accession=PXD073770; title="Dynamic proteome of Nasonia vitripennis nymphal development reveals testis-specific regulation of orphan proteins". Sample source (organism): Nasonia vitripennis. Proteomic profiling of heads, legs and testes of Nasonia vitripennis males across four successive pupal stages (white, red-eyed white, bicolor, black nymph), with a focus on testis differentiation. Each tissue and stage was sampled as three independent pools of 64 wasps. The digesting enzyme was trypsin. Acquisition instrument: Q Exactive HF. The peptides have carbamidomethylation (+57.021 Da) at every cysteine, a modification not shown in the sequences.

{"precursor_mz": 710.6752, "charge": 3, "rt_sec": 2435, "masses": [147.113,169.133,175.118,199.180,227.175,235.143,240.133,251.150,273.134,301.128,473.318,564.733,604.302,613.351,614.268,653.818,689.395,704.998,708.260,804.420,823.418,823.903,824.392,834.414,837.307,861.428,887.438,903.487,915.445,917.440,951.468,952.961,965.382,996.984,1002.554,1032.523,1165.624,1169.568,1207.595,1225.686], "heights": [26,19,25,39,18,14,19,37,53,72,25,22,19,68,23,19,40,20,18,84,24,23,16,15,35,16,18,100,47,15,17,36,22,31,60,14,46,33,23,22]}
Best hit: HYYDEEKYVVDTDKIGR
Chance of being right: 0.99
Modifications: none | Formula: C95H140N24O32 | Calculated monoisotopic mass: 2129.0065 Da | Matched intensity: 55% | Bond coverage: 11 of 16 | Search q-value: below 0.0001 | Source protein: Lysine--tRNA ligase (100114247, A0A7M7IQY8) | Protein positions: 178-194 | Organism: Nasonia vitripennis | Precursor neutral mass: 2129.004 Da
Ion assignments:
175.118  y1
273.134  a2
301.128  b2
473.318  y4
564.733  b8^2+
614.268  b9^2+
689.395  y6
704.998  p-NH3^3+
708.260  b5
804.420  y7
837.307  b6
903.487  y8
915.445  y15^2+
996.984  y16^2+
1002.554  y9
1165.624  y10